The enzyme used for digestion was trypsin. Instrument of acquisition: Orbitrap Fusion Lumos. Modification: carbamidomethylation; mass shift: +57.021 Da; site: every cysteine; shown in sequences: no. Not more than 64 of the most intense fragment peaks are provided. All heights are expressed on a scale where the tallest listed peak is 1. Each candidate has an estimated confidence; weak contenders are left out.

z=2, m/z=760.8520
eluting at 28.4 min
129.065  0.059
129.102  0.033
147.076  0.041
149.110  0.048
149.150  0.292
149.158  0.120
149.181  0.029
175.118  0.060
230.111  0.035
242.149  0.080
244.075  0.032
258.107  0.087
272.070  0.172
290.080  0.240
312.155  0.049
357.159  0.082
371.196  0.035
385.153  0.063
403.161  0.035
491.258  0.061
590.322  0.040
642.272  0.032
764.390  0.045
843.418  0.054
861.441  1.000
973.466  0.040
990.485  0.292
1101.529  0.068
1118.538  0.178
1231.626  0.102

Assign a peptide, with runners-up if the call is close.
ECIQEPSSVSQTR
Assignment confidence: firm

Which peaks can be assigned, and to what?
y1 +R 175.118 | y4 +SQT 491.258 | y5 +V 590.322 | y7 +SS 764.390 | y8 +P 861.441 | y9 +E 990.485 | y10 +Q 1118.538 | y11 +I 1231.626 | b2 +EC 290.080 | b3 +I 403.161 | y9-NH3 973.466 | y10-NH3 1101.529 | b2-H2O 272.070 | b3-H2O 385.153 | int(QT) 230.111 | int(IQ) 242.149 | int(QE) 258.107

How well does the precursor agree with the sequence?
The deviation from the calculated m/z of 760.8541 is -2.8 ppm.

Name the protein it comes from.
Utrophin (UTRN, P46939), residues 2184 to 2196.

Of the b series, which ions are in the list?
b2 and b3.